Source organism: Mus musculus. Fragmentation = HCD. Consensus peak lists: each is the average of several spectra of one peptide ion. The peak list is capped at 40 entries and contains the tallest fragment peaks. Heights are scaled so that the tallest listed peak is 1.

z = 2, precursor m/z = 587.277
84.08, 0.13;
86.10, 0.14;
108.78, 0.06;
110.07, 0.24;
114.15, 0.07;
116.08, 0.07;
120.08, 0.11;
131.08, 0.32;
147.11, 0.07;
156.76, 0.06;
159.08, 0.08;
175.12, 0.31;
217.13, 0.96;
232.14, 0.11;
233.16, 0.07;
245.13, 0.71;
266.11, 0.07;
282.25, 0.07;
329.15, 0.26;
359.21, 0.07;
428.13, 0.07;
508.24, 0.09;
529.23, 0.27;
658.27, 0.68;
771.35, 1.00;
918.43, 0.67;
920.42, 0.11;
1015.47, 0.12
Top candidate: ASPFIEC[Carbamidomethyl]HGR - 0.99
Modifications: carbamidomethylation on C7 | Bonds covered: 7 of 9 | Protein: Collagen alpha-3(IV) chain (Col4a3, Q9QZS0) | Location: 1609-1618 | Organism: Mus musculus
Annotation:
84.08, 0.13 = n/a;
86.10, 0.14 = imm. L/I;
108.78, 0.06 = n/a;
110.07, 0.24 = imm. H;
114.15, 0.07 = n/a;
116.08, 0.07 = n/a;
120.08, 0.11 = imm. F;
131.08, 0.32 = a2;
147.11, 0.07 = n/a;
156.76, 0.06 = n/a;
159.08, 0.08 = b2;
175.12, 0.31 = y1;
217.13, 0.96 = int(PF-CO);
232.14, 0.11 = y2;
233.16, 0.07 = n/a;
245.13, 0.71 = int(PF);
266.11, 0.07 = n/a;
282.25, 0.07 = n/a;
329.15, 0.26 = n/a;
359.21, 0.07 = n/a;
428.13, 0.07 = n/a;
508.24, 0.09 = y8²⁺;
529.23, 0.27 = y4;
658.27, 0.68 = y5;
771.35, 1.00 = y6;
918.43, 0.67 = y7;
920.42, 0.11 = n/a;
1015.47, 0.12 = y8